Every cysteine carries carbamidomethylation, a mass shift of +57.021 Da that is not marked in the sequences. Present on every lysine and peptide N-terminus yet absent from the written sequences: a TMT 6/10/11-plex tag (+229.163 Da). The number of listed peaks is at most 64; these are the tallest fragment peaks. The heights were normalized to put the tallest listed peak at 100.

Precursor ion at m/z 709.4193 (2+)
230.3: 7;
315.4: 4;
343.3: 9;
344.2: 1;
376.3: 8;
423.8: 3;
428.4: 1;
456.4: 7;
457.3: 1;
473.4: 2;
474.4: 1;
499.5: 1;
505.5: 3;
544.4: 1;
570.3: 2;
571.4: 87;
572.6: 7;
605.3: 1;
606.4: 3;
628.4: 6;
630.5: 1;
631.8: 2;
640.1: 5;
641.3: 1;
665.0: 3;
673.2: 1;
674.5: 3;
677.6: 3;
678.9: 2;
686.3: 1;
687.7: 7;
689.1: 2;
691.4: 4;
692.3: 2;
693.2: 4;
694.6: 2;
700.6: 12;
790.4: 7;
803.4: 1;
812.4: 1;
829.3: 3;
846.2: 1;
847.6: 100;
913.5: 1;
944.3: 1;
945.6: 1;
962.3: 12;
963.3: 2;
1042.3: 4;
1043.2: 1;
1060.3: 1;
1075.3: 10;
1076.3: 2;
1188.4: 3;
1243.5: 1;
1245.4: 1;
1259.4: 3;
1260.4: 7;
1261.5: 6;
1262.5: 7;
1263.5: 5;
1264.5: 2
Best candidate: LLDGPSTEK
Assignment confidence: secure, 99%
PTMs: only the fixed ones
Elemental formula: C57[13C]8H110N12[15N]2O20
Precursor mass error: +0.7 ppm
Cleavages seen: 8 of 8
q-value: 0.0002
Protein match: Transcription elongation factor A protein 1 (TCEA1, P23193)
Location: 76-84
Species: Homo sapiens
Residues the ladder does not order: none
Assignments: 847.6 = y6, 571.4 = b3, 700.6 = parent-H2O^2, 962.3 = y7, 1075.3 = y8, 343.3 = b1, 376.3 = y1, 456.4 = b2, 572.6 = b3 isotope, 790.4 = y5, 628.4 = b4, 315.4 = a1, 693.2 = y4, 505.5 = y2, 606.4 = y3, 963.3 = y7 isotope, 1076.3 = y8 isotope, 457.3 = b2 isotope

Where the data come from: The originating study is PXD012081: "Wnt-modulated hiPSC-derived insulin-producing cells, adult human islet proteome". The sample originates from Homo sapiens. Conditions of this sample: run type: fraction series; material: hiPSC-derived pancreatic endocrine cells and adult pancreatic islets (mixed in TMT pool); extract: basic pH reversed-phase peptide fraction. Proteins were digested with trypsin. The peptide ions were fragmented by CID; the mass spectrometer was Orbitrap Fusion. The fragment scans are low resolution (about ±0.5 m/z).